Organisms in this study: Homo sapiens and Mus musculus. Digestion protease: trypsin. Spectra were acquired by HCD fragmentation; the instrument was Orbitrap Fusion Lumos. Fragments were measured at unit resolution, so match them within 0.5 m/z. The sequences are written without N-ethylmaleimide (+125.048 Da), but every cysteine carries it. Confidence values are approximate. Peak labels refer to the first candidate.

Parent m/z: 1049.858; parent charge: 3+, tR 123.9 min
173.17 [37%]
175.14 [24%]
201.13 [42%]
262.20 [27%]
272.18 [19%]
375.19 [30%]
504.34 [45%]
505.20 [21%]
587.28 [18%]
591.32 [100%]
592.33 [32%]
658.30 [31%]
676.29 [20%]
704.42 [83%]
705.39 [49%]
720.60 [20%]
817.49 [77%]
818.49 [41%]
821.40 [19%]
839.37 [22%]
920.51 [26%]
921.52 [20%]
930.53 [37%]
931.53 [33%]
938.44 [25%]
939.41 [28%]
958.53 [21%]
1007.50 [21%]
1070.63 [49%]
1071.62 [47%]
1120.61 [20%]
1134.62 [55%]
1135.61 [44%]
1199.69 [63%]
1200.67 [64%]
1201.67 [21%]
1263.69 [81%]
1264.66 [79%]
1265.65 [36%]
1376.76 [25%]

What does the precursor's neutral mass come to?
3146.552 Da, where the mass equals 3 times (m/z − 1.00728).

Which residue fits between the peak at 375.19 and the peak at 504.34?
The interval measures 129.15 and matches glutamate (E), residue mass 129.04.

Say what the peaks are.
173.17 (a2), 175.14 (y1), 201.13 (b2), 262.20 (y2), 272.18 (b3), 375.19 (y3), 504.34 (y4), 587.28 (b6-H2O), 591.32 (y5), 592.33 (y5 M+1), 658.30 (b7-H2O), 676.29 (b7), 704.42 (y6), 705.39 (y6 M+1), 817.49 (y7), 818.49 (y7 M+1), 821.40 (b8-H2O), 839.37 (b8), 920.51 (b9-H2O), 930.53 (y8), 938.44 (b9), 1007.50 (b10-H2O or b18++), 1120.61 (b11-H2O), 1134.62 (y10), 1135.61 (y10 M+1), 1263.69 (y11), 1264.66 (y11 M+1), 1376.76 (y12)

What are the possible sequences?
SIAEM[Oxidation]GAYVSLLEYNNIEGM[Oxidation]ILLSELSR
Assignment confidence: confident

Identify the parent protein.
Eukaryotic translation initiation factor 2 subunit 1 (EIF2S1, P05198, Homo sapiens), residues 26 to 53 (shared; other genes: 1).

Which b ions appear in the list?
b2, b3, b7, b8 and b9.

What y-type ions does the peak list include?
y1, y2, y3, y4, y5, y6, y7, y8, y10, y11 and y12.

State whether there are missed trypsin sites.
There are none.